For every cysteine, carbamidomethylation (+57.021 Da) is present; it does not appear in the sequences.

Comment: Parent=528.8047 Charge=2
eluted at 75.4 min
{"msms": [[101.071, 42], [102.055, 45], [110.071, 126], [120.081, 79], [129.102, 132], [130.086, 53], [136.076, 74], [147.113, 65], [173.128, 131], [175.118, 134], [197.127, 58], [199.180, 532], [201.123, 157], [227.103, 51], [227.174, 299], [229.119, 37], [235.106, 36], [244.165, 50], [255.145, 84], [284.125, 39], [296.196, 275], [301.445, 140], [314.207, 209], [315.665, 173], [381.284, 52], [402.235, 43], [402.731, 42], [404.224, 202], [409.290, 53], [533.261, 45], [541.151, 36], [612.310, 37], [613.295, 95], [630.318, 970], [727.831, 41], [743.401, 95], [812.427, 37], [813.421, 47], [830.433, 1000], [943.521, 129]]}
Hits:
1. ILSLPEGTAR [99%]
Calculated monoisotopic mass: 1055.5975 Da | Mass error: -2.5 ppm | Explained intensity: 78% | Backbone bonds with an ion: 7 of 9 | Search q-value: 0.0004 | Precursor neutral mass: 1055.595 Da | Residues whose order the peaks leave open: G7-A9
Annotation: 102.055: Imm-E | 173.128: LS-CO internal | 175.118: y1 | 199.180: a2 | 201.123: LS internal | 227.103: PE internal | 227.174: b2 | 284.125: PEG internal | 296.196: b3-H2O | 314.207: b3 | 315.665: y6 2+ | 404.224: y4 | 533.261: y5 | 612.310: y6-H2O | 613.295: y6-NH3 | 630.318: y6 | 743.401: y7 | 812.427: y8-H2O | 830.433: y8 | 943.521: y9

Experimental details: Biological source: Sus scrofa domesticus. Cleavage enzyme: trypsin. Instrument and fragmentation method: Q Exactive HF, HCD.